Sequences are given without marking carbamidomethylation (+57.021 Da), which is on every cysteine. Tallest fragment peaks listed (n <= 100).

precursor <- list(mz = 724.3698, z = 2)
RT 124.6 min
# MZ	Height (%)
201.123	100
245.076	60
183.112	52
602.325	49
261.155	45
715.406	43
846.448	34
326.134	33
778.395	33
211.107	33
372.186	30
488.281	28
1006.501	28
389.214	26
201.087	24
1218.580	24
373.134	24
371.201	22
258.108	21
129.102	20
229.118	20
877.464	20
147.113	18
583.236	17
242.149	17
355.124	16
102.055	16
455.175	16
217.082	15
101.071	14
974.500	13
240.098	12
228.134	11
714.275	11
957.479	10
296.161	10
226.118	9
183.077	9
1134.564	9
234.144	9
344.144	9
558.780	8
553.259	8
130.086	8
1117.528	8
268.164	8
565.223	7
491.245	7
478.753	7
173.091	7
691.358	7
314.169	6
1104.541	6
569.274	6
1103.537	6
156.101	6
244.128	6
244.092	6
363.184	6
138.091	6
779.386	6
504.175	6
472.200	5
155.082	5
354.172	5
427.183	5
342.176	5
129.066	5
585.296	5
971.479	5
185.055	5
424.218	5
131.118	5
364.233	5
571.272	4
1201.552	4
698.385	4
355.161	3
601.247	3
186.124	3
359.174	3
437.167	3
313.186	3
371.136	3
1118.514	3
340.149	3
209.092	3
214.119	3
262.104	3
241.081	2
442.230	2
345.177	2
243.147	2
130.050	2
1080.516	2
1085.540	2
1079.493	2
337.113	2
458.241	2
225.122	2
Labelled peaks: 101.071 Q immonium, 102.055 a1, 129.102 y1-H2O, 130.086 y1-NH3, 147.113 y1, 173.091 a2, 183.077 b2-H2O, 201.087 b2, 234.144 y2, 296.161 b3-H2O, 313.186 internal-ALQ, 314.169 b3, 345.177 y3-H2O, 363.184 y3, 424.218 b4-H2O, 442.230 b4, 491.245 y4, 553.259 b5-H2O, 558.780 y10-H2O 2+, 571.272 b5, 691.358 y6, 778.395 y7, 877.464 y8, 957.479 b9, 1006.501 y9, 1085.540 b10, 1117.528 y10-NH3, 1134.564 y10
Best candidate: EALQEVSSLQESK
Conf.: confident, 99%
Formula: C60H102N16O25
Mass error: +3.3 ppm
Bonds covered: 10 of 12
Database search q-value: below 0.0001
Protein match: Nucleolar protein 56 (TRIADDRAFT_28215, B3S2U4)
Location: 423-435
Observed mass: 1446.725 Da
Residues the ladder does not order: E1-A2, S8-L9
Likely also present: EVDEQMLNVQNK, 2+, precursor 723.85. Ions: 229.118 b2, 261.155 y2, 344.144 b3, 389.214 y3, 488.281 y4, 601.247 b5, 602.325 y5, 715.406 y6, 846.448 y7, 1218.580 y10

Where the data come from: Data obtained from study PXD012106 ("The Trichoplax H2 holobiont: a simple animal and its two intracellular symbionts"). Species sampled: Trichoplax sp. H2. Recorded for this sample: material: whole animals. The digestion used trypsin. Tandem mass spectra were obtained on Q Exactive by means of HCD fragmentation.